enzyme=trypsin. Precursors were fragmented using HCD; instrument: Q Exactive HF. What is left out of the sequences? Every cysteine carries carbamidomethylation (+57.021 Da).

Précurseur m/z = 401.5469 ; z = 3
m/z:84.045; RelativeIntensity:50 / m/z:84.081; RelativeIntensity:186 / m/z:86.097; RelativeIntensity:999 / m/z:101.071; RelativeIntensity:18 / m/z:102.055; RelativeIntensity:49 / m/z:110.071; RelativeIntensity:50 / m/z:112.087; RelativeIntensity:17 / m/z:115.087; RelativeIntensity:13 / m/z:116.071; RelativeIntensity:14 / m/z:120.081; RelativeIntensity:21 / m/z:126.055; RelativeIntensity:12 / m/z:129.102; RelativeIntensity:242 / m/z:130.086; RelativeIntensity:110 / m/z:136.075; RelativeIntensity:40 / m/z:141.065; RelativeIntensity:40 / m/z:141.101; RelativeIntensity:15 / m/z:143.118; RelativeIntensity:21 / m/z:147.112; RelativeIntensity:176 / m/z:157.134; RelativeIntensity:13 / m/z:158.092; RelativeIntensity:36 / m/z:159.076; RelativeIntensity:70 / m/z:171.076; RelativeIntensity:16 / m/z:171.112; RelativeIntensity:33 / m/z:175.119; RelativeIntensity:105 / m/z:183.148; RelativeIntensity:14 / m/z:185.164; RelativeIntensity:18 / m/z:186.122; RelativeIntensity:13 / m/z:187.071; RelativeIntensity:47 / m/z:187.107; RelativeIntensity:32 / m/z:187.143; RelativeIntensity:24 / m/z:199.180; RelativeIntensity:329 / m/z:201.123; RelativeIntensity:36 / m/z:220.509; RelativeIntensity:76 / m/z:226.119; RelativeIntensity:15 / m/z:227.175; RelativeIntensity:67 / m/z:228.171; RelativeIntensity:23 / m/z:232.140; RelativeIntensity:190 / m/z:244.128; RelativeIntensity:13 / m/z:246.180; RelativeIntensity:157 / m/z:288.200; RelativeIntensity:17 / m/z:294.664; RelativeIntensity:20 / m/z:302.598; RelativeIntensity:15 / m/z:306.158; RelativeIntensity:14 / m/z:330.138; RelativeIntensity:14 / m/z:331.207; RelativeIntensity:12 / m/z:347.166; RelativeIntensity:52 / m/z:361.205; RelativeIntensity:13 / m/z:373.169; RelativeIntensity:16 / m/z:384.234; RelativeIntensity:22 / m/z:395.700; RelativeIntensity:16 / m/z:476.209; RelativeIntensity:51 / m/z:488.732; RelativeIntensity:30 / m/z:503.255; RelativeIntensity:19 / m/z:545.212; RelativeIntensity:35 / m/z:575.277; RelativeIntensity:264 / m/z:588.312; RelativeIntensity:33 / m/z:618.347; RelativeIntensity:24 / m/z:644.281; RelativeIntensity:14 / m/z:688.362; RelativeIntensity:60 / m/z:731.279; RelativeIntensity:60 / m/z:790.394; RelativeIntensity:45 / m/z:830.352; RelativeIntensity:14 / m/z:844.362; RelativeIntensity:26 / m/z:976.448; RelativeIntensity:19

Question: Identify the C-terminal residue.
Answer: Lysine, i.e. K.

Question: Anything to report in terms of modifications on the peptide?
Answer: None.

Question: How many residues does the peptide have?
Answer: 11 residues long.

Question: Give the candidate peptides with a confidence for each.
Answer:
  LLGEGDKEDVK, probability 0.99

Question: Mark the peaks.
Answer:
  86.097 imm(L/I)
  199.180 a2
  129.102 y1-H2O
  84.081 imm(K-NH3)
  147.112 y1
  246.180 y2
  130.086 y1-NH3
  159.076 internal GE-CO
  227.175 b2
  84.045 imm(E-H2O)
  102.055 imm(E)
  187.071 internal GE
  790.394 y7
  171.112 internal LG
  488.732 y9++
  618.347 y5
  228.171 y2-H2O
  143.118 internal LG-CO
  976.448 y9
  395.700 y7++
  373.169 internal DKE
  361.205 y3
  244.128 internal DK

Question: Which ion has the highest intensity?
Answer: The ion observed at m/z 86.097 is imm(L/I). It represents the immonium ion of leucine or isoleucine.